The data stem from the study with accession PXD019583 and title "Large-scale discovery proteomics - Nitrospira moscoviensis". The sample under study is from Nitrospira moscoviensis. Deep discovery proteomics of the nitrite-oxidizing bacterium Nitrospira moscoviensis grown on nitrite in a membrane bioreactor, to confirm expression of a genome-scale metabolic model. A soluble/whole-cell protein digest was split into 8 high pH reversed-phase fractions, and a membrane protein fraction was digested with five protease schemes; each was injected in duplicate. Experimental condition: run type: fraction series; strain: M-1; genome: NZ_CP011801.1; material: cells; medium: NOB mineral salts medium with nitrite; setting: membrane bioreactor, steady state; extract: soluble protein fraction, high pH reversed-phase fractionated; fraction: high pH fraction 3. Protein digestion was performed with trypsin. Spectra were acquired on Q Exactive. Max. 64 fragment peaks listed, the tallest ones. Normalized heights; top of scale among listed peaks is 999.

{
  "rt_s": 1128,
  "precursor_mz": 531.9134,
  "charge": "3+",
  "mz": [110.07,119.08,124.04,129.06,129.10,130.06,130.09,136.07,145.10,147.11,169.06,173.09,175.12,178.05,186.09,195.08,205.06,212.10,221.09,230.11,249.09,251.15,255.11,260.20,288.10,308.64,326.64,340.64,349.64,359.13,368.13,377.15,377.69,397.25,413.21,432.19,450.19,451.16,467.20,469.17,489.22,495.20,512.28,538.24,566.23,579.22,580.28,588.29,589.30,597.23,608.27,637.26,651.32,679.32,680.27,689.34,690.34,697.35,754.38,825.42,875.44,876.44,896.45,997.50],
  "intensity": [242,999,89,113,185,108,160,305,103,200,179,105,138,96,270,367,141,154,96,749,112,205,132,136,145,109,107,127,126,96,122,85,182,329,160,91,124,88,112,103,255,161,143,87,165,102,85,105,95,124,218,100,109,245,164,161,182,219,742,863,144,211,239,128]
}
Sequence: TQYGM(+15.99)TAAGGQDHLK 0.99
Modifications: oxidation on M5 | Calculated mass: 1592.7253 Da | Mass error: -4.3 ppm | Explained intensity: 57% | Protein's organism: Nitrospira moscoviensis | Order taken from the database: T1-Q2, Y3-G4, G10-Q11
Peak identities: 147.11 (y1), 260.20 (y2), 397.25 (y3), 512.28 (y4), 697.35 (y6), 754.38 (y7), 377.69 (y7 2+), 825.42 (y8), 413.21 (y8 2+), 896.45 (y9), 997.50 (y10), 230.11 (b2), 450.19 (b4), 597.23 (b5), 129.10 (y1-H2O), 130.09 (y1-NH3), 212.10 (b2-H2O), 579.22 (b5-H2O), 680.27 (b6-H2O), 129.06 (internal-AG), 145.10 (internal-TA-CO), 173.09 (internal-TA), 186.09 (internal-GQ), 205.06 (internal-GM(+15.99)), 221.09 (internal-YG), 249.09 (internal-M(+15.99)T), 251.15 (internal-HL), 368.13 (internal-YGM(+15.99)), 377.15 (internal-GM(+15.99)TA), 469.17 (internal-YGM(+15.99)T), 110.07 (imm H), 136.07 (imm Y)